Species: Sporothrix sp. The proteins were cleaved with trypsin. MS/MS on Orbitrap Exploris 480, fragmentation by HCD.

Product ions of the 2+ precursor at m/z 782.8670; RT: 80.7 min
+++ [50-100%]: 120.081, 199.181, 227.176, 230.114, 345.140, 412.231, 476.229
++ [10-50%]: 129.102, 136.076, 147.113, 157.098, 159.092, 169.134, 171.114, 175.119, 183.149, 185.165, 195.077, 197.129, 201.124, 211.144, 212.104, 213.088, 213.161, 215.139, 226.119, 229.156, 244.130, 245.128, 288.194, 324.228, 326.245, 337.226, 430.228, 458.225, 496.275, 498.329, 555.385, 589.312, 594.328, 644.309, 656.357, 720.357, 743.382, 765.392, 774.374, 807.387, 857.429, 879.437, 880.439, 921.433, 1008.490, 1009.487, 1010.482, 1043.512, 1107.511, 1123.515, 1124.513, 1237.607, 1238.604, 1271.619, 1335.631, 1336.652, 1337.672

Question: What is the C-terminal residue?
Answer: Arginine, written R.

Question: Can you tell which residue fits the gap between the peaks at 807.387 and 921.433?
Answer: A difference of 114.046 is observed; it matches asparagine (N), residue mass 114.043.

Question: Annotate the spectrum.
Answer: 159.092 (immonium W), 175.119 (y1+), 212.104 (b2-H2O+), 213.088 (b2-NH3+), 230.114 (b2+), 345.140 (b3+), 412.231 (y4-CH4SO+), 430.228 (a4+), 458.225 (b4+), 476.229 (y4+), 589.312 (y5+), 644.309 (b5+), 656.357 (y6-CH4SO+), 720.357 (y6+), 807.387 (y7+), 857.429 (y8-CH4SO+), 921.433 (y8+), 1043.512 (y9-CH4SO+), 1107.511 (y9+), 1271.619 (y11-CH4SO+), 1335.631 (y11+)

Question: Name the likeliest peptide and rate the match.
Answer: TQDLWNSMIPM[Oxidation]GR, 0.98

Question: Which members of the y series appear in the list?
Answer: y1, y4, y5, y6, y7, y8, y9 and y11.

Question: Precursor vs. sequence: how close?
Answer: That is an error of +1.3 ppm, since the calculated m/z is 782.8660.

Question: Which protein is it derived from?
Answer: L-xylulose reductase (LXR1, A0ABP0DFE1, Sporothrix epigloea), residues 218 to 230.